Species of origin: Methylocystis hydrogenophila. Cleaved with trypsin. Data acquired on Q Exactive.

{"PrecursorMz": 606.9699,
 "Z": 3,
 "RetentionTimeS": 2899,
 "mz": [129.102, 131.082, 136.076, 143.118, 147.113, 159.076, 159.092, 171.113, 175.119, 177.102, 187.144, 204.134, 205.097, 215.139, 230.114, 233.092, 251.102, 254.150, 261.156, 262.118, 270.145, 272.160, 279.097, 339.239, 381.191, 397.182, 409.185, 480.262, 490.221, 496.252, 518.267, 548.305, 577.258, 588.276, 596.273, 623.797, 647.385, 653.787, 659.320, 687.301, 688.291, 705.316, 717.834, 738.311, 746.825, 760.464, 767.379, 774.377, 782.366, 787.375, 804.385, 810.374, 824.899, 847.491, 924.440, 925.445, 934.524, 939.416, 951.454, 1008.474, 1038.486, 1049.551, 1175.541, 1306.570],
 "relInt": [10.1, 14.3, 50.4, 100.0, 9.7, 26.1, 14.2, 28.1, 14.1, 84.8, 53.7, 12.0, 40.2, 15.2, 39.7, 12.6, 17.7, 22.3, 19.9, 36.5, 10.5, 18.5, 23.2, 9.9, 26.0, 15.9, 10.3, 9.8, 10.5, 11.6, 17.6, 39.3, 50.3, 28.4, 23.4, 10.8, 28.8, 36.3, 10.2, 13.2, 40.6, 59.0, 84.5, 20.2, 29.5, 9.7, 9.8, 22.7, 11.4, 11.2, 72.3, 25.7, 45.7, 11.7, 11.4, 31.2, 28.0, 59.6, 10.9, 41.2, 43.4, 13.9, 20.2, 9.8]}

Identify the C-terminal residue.
Arginine [R].

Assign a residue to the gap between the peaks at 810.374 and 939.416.
Taking the difference yields 129.042, in agreement with glutamate (E), residue mass 129.043.

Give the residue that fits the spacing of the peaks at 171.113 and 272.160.
The separation is 101.047, consistent with threonine (T) at residue mass 101.048.

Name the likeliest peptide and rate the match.
#1 GITISTAHVEYETQNR, probability 0.99

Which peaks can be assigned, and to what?
m/z 175.12: y(1)
m/z 518.27: y(4)
m/z 810.37: y(6)
m/z 939.42: y(7)
m/z 1038.49: y(8)
m/z 1175.54: y(9)
m/z 588.28: y(9)²⁺
m/z 623.80: y(10)²⁺
m/z 717.83: y(12)²⁺
m/z 774.38: y(13)²⁺
m/z 824.90: y(14)²⁺
m/z 171.11: b(2)
m/z 272.16: b(3)
m/z 397.18: y(6)-NH3²⁺
m/z 254.15: b(3)-H2O
m/z 143.12: a(2)
m/z 136.08: Y immonium
Apparently also in the isolation window: GFGFVQSNDGGK/2 at m/z 606.78, with y(1) 147.11, y(2) 204.13, b(2) 205.10, y(3) 261.16, b(3) 262.12, b(4) 409.19, y(6) 577.26, y(7) 705.32, y(8) 804.39, y(9) 951.45, y(10) 1008.47